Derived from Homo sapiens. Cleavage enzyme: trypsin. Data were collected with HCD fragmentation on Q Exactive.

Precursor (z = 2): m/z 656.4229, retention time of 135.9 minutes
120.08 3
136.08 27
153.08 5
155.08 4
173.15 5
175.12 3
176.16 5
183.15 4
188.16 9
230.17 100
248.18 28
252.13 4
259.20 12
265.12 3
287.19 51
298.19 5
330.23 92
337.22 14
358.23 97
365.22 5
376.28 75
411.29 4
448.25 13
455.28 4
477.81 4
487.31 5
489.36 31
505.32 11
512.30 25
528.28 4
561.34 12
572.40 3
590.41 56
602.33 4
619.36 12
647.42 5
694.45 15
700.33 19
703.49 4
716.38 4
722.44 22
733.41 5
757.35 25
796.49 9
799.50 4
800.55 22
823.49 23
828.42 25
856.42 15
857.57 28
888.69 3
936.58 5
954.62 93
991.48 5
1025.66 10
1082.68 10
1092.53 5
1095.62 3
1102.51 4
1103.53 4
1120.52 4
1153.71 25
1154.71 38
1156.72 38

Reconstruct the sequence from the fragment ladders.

The precursor, m/z 656.4229 with charge state 2+, has neutral mass 1310.831 Da.

y series, read from the C-terminus, starting from water plus a proton (19.018):
y1 376.28: +357.26 = K(+229.16)
y2 489.36: +113.08 = L/I
y3 590.41: +101.05 = T
y4 703.49: +113.08 = L/I
y5 800.55: +97.06 = P
y6 857.57: +57.02 = G
y7 954.62: +97.05 = P
y8 1025.66: +71.04 = A
Difference between MH+ and the last y ion: 286.18 = G with the terminal +229.16

Starting from a proton (1.007), the b series reads from the N-terminus:
b1 287.19: +286.18 = G with the terminal +229.16
b2 358.23: +71.04 = A
b3 455.28: +97.05 = P
b4 512.30: +57.02 = G
b6 722.44: +210.14 = a gap consistent with L/I + P
b7 823.49: +101.05 = T
b8 936.58: +113.09 = L/I
Last b ion to MH+ minus water: 357.25 = K(+229.16)

The match is [+229.1629]-GAPGPLTLK[+229.1629] (calculated mass 1310.833 Da). Note that the steps do not separate L from I.

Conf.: 99%
Ion assignments: 376.28: y(1) | 489.36: y(2) | 590.41: y(3) | 703.49: y(4) | 800.55: y(5) | 857.57: y(6) | 954.62: y(7) | 477.81: y(7)++ | 1025.66: y(8) | 287.19: b(1) | 358.23: b(2) | 455.28: b(3) | 512.30: b(4) | 722.44: b(6) | 823.49: b(7) | 936.58: b(8) | 572.40: y(3)-H2O | 259.20: a(1) | 330.23: a(2) | 694.45: a(6) | 647.42: p-H2O++ | 155.08: internal PG | 252.13: internal PGP | 365.22: internal PGPL | 230.17: intact tag